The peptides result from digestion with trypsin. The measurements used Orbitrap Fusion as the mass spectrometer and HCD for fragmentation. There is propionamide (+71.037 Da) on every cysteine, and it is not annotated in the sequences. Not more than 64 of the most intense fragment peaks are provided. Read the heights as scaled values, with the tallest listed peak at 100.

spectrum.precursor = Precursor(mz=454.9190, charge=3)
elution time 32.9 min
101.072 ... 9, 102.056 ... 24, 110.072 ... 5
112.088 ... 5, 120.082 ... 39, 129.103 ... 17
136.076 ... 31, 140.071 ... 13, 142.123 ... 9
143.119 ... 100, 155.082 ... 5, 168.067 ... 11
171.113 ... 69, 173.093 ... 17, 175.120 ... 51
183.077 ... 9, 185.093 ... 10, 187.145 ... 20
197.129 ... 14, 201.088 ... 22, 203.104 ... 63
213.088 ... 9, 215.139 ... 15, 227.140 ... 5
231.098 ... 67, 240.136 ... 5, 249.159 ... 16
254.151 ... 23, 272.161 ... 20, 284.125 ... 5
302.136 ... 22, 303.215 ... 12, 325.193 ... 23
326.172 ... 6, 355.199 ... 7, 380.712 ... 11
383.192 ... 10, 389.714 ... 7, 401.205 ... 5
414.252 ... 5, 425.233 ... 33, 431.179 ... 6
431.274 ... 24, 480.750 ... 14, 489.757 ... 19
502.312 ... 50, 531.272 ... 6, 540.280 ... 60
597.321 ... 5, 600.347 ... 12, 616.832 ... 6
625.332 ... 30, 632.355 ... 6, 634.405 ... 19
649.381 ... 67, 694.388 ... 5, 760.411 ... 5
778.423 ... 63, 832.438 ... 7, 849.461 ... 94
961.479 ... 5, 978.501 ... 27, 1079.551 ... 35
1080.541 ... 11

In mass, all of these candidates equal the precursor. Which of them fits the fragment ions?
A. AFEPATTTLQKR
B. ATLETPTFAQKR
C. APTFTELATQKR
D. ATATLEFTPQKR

Option B.

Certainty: fairly confident
Fragment assignments:
- 101.072: imm(Q)
- 102.056: imm(E)
- 112.088: imm(R-NH3)
- 120.082: imm(F)
- 155.082: b2-H2O
- 173.093: b2
- 175.120: y1
- 303.215: y2
- 325.193: y5(2+)
- 414.252: y3-NH3
- 431.274: y3
- 502.312: y4
- 632.355: y5-NH3
- 649.381: y5